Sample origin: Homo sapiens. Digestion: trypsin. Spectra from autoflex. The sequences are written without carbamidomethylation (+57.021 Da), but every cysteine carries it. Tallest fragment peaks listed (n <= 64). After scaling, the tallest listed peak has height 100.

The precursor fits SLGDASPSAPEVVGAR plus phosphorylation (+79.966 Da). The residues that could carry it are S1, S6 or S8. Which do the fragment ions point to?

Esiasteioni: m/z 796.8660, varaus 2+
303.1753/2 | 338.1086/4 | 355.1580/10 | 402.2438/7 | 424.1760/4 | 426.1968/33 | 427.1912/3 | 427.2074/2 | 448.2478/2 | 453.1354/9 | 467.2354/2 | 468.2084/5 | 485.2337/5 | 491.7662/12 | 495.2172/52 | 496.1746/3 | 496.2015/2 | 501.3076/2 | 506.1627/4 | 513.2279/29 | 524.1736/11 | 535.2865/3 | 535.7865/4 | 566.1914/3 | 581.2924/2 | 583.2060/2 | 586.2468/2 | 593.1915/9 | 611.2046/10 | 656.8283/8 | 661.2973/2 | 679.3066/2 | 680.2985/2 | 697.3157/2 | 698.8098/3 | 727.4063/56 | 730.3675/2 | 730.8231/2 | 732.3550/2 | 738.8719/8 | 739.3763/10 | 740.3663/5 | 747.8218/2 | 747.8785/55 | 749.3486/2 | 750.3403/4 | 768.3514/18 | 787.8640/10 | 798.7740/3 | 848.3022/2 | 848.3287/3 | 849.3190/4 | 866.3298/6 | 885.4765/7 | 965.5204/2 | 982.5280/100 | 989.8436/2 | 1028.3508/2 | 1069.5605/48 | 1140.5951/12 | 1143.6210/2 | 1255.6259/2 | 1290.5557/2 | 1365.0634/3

Putting the modification on S1 matches b5 at 524.1736, y11 at 1069.5605 and y12 at 1140.5951; putting it on S6 does not. Ion(s) y10 at 982.5280, y11 at 1069.5605 and y12 at 1140.5951: match for S1, no match for S8. The site is S1: S(+79.97)LGDASPSAPEVVGAR.

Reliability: very strong, 99%
Matched peaks:
ion	m/z
y3	303.18
b3	338.11
b4-H3PO4	355.16
y4	402.24
b5-H3PO4	426.20
b4	453.14
y10++	491.77
a5	496.17
y5	501.31
b5-H2O	506.16
b6-H3PO4	513.23
b5	524.17
y11++	535.29
y11++ 13C	535.79
int. PSAPEV	581.29
a6	583.21
b6-H2O	593.19
b6	611.20
y14++	656.83
b8-H3PO4	697.32
y7	727.41
prec-H3PO4++	747.88
b9-H3PO4	768.35
prec-H2O++	787.86
b9	866.33
y9	885.48
y10	982.53
y11	1069.56
y12	1140.60
y13	1255.63
b13	1290.56